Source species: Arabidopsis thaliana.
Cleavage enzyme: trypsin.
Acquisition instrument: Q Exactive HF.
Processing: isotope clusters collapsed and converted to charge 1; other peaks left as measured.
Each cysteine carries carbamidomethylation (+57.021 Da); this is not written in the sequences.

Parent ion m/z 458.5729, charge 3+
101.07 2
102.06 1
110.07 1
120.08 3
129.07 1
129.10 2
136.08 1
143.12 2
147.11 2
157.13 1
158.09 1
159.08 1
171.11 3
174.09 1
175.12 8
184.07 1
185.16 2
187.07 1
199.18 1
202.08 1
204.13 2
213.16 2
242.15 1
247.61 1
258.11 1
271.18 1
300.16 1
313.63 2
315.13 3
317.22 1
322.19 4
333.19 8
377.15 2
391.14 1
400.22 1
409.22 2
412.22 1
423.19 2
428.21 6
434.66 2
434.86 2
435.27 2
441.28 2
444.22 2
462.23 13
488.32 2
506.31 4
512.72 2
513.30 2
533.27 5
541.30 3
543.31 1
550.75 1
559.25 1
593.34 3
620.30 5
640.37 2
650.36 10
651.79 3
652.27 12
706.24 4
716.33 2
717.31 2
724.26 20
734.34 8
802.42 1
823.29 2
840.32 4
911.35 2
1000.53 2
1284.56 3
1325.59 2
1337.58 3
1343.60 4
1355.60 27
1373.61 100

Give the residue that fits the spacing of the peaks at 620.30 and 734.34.
The gap amounts to 114.04; the matching residue is asparagine (N) at residue mass 114.04.

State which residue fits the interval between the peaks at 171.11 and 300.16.
Delta = 129.05; match: glutamate (E) (residue mass 129.04).

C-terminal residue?
Arginine, symbol R.

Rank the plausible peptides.
1. LGEQLVNSAEGTR, almost certain

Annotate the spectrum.
101.07: imm. Q
102.06: imm. E
143.12: a2
158.09: y1-NH3
171.11: b2
175.12: y1
258.11: internal-AEG
300.16: b3
315.13: internal-GEQ
333.19: y3
400.22: a4
428.21: b4
444.22: y4-H2O
462.23: y4
533.27: y5
620.30: y6
640.37: b6
716.33: y7-H2O
717.31: y7-NH3
734.34: y7

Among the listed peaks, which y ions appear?
y1, y3, y4, y5, y6 and y7.

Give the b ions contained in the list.
b2, b3, b4 and b6.

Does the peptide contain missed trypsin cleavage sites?
Zero.